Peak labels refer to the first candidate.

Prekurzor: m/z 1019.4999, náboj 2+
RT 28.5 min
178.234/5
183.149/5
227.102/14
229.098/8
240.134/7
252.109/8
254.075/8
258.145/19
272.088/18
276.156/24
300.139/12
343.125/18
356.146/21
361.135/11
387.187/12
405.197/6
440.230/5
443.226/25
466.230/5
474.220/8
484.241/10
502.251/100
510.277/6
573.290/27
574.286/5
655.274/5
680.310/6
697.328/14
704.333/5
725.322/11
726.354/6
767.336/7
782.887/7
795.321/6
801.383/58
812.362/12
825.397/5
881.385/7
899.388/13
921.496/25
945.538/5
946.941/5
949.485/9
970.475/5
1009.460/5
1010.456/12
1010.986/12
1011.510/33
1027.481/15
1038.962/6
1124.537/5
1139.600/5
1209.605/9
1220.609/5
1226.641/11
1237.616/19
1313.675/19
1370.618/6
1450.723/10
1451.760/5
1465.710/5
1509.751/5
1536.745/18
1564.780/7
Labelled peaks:
276.156 → y_2 +EK
405.197 → y_3 +E
502.251 → y_4 +P
573.290 → y_5 +A
704.333 → y_6 +M
801.383 → y_7 +P
1011.510 → y_9 +PL
1139.600 → y_10 +K
1226.641 → y_11 +S
1313.675 → y_12 +S
1450.723 → y_13 +H
1564.780 → y_14 +N
782.887 → y_14++
361.135 → b_4
474.220 → b_5 +L
725.322 → b_7 +NH
812.362 → b_8 +S
899.388 → b_9 +S
1027.481 → b_10 +K
1124.537 → b_11 +P
1237.616 → b_12 +L
1465.710 → b_14 +PM
1536.745 → b_15 +A
258.145 → y_2-H2O
387.187 → y_3-H2O
484.241 → y_4-H2O
1209.605 → y_11-NH3
272.088 → b_3-H2O
343.125 → b_4-H2O
795.321 → b_8-NH3
881.385 → b_9-H2O
1009.460 → b_10-H2O
1010.456 → b_10-NH3
697.328 → a_7
1010.986 → prec-NH3++
227.102 → int PE
229.098 → int PM
252.109 → int NH
300.139 → int PMA
356.146 → int PEE
510.277 → int PLPMA
655.274 → int PMAPEE
Match: DSSALNHSSKPLPMAPEEK [99%]
Modifications: none
Theoretical neutral mass: 2036.9837 Da
Bond coverage: 14 of 18
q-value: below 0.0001
Protein match: Serine/threonine-protein kinase PAK 3 (Pak3, Q61036)
Species: Mus musculus
Neutral mass: 2036.985 Da
Residues whose order the peaks leave open: D1-A4, E18-K19

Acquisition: The sample was taken from Mus musculus. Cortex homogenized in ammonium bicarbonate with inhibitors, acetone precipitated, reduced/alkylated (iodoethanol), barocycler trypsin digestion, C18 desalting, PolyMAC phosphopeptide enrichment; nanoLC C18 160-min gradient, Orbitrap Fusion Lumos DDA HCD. Sample details: strain: C57; material: sensorimotor cortex homogenate; treatment: alpha-synuclein preformed fibrils; time: 3 months post-injection; extract: phosphopeptide enrichment (PolyMAC). Digestion was done with trypsin. For these measurements the instrument was Orbitrap Fusion Lumos and fragmentation was done by HCD.